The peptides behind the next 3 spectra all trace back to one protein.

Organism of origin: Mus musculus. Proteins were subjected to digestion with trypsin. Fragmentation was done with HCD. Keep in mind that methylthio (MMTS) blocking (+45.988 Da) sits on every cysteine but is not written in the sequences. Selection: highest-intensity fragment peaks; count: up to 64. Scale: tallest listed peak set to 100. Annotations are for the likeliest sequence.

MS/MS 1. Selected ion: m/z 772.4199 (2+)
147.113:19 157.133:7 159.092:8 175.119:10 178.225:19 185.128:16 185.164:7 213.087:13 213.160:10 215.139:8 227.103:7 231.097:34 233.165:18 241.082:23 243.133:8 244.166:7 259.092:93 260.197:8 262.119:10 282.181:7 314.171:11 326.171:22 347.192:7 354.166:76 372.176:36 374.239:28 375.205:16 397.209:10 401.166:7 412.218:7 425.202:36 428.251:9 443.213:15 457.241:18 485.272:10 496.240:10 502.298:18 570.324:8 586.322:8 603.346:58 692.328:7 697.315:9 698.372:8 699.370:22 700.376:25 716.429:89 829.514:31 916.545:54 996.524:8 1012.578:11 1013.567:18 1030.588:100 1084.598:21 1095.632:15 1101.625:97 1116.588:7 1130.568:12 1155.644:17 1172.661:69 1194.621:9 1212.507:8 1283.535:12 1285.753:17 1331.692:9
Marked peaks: 147.113 y(1), 157.133 LA-CO internal, 185.128 LA internal, 215.139 LT internal, 231.097 a(2), 241.082 b(2)-H2O, 243.133 EL internal, 259.092 b(2), 260.197 y(2), 314.171 ELA internal, 354.166 b(3)-H2O, 372.176 b(3), 374.239 y(3), 425.202 b(4)-H2O, 428.251 NSIL internal, 443.213 b(4), 457.241 LTQN internal, 485.272 y(4)-NH3, 496.240 b(5)-H2O, 502.298 y(4), 586.322 y(5)-NH3, 603.346 y(5), 697.315 b(7)-H2O, 716.429 y(6), 829.514 y(7), 916.545 y(8), 1012.578 y(9)-H2O, 1013.567 y(9)-NH3, 1030.588 y(9), 1084.598 y(10)-NH3, 1101.625 y(10), 1155.644 y(11)-NH3, 1172.661 y(11), 1285.753 y(12)
Proposed peptides:
#1 EELAANSILTQNLK [99%]

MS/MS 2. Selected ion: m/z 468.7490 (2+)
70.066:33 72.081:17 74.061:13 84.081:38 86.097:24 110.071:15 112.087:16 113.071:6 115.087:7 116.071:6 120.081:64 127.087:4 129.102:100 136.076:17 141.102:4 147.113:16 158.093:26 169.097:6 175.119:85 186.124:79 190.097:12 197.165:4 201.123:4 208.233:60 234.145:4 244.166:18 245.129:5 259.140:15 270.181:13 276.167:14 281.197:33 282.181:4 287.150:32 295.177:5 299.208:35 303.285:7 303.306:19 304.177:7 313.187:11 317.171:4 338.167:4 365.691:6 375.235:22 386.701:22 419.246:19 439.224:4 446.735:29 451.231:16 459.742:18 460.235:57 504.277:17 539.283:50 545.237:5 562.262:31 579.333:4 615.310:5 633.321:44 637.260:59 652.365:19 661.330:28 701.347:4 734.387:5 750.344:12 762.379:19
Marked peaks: 72.081 Imm-V, 74.061 Imm-T, 112.087 Imm-R-NH3, 120.081 Imm-F, 158.093 y(1)-NH3, 175.119 y(1), 259.140 y(2)-NH3, 276.167 y(2), 287.150 b(2)-NH3, 304.177 b(2), 375.235 y(3), 386.701 y(6)-NH3++, 459.742 precursor-H2O++, 460.235 precursor-NH3++, 504.277 y(4), 545.237 b(4)-NH3, 562.262 b(4), 615.310 y(5)-H2O, 633.321 y(5), 661.330 b(5), 734.387 a(6), 762.379 b(6)
Proposed peptides:
#1 FREEVTR [99%]

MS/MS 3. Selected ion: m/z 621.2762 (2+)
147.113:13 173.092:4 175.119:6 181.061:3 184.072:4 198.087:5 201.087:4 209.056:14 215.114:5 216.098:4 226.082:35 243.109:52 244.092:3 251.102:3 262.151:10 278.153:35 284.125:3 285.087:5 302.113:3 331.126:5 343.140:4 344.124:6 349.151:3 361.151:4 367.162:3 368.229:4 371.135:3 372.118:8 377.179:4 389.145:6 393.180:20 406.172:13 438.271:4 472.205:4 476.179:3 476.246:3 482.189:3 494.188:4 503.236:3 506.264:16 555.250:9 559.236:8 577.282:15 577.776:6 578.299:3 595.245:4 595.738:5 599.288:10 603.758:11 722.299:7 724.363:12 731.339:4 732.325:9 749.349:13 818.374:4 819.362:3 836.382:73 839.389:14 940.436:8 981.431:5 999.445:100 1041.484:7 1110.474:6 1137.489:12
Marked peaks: 147.113 y(1), 198.087 SQ-H2O internal, 215.114 a(2), 216.098 SQ internal, 226.082 b(2)-NH3, 243.109 b(2), 244.092 QD internal, 251.102 YS internal, 278.153 y(2), 331.126 SQD internal, 389.145 b(3)-NH3, 393.180 y(3), 406.172 b(3), 472.205 QDLD internal, 476.179 b(4)-NH3, 494.188 YSQD internal, 506.264 y(4), 555.250 y(9)-H2O++, 731.339 y(6)-H2O, 732.325 y(6)-NH3, 749.349 y(6), 818.374 y(7)-H2O, 819.362 y(7)-NH3, 836.382 y(7), 981.431 y(8)-H2O, 999.445 y(8), 1110.474 y(9)-NH3
Proposed peptides:
#1 NQYSQDLDMK [99%]

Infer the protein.
Kinesin-like protein KIF20B (Kif20b, Q80WE4).